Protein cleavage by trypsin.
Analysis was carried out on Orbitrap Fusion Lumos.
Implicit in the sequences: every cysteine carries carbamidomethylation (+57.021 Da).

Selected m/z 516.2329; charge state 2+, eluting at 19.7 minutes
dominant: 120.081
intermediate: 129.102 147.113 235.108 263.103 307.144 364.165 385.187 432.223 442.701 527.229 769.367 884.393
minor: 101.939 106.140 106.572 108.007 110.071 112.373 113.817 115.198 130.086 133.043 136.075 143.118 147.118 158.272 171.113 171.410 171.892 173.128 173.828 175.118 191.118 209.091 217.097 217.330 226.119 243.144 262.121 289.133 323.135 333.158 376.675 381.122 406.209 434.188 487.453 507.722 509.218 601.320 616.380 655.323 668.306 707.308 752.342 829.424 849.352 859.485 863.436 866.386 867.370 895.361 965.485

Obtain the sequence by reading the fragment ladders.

Neutral mass 1030.451 Da (precursor m/z 516.2329, 2+).

The y series goes from the C-terminus, and its starting value is water plus a proton (19.018):
y1 147.113: +128.095 = K
y2 307.144: +160.031 = C(+57.02)
y3 364.165: +57.021 = G
y4 527.229: +163.064 = Y
y5 655.323: +128.094 = K
y6 769.367: +114.044 = N
y7 884.393: +115.026 = D
Remainder from the last y ion to MH+: 147.07 = F

b ladder (N-terminus first), start = proton (1.007):
b2 263.103: +262.096 = a gap that could be D + F, or M + M
b? 668.306: +405.203 = an unassigned stretch
End of the b ladder to MH+ - H2O: 345.14 = an unassigned stretch

It matches FDNKYGCK, which is 1030.454 Da by calculation.

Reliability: 99%
Labelled peaks: F immonium (120.08), y1-H2O (129.10), y1-NH3 (130.09), C(cam) immonium (133.04), Y immonium (136.08), y1 (147.11), a2 (235.11), internal-NK (243.14), b2 (263.10), y2-H2O (289.13), y2 (307.14), y3 (364.17), y6-NH3^2 (376.68), internal-YGC (381.12), y6^2 (385.19), internal-NKY (406.21), y7-NH3^2 (434.19), y7^2 (442.70), precursor-NH3^2 (507.72), y4-H2O (509.22), y4 (527.23), y5 (655.32), b5 (668.31), y6-NH3 (752.34), y6 (769.37), y7-H2O (866.39), y7-NH3 (867.37), y7 (884.39)